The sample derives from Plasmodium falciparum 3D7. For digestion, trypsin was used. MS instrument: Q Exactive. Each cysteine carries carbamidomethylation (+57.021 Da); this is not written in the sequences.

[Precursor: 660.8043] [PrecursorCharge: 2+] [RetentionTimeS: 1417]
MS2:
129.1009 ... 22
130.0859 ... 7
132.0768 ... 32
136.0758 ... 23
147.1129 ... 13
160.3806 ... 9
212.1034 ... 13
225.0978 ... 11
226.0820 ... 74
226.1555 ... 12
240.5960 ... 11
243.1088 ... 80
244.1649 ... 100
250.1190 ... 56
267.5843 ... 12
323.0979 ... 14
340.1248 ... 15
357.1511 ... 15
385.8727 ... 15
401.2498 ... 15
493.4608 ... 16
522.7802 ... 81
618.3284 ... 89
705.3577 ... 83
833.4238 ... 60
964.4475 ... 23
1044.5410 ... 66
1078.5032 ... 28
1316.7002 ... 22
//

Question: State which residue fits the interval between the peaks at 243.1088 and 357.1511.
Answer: gap=114.0423; residue=asparagine (N); residue mass=114.0429

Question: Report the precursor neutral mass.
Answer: The expression (m/z − 1.00728) × 2 evaluates to 1319.594 Da.

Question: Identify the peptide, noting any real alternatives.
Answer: NQNMQSPNYPK
Chance of being right: 0.99

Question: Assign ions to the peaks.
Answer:
244.1649	y2
618.3284	y5
705.3577	y6
243.1088	b2
226.0820	b2-NH3
833.4238	y7
1078.5032	y9
964.4475	y8
136.0758	immonium Y
129.1009	y1-H2O
340.1248	b3-NH3
357.1511	b3
212.1034	int PN
147.1129	y1
226.1555	y2-H2O
225.0978	b2-H2O
130.0859	y1-NH3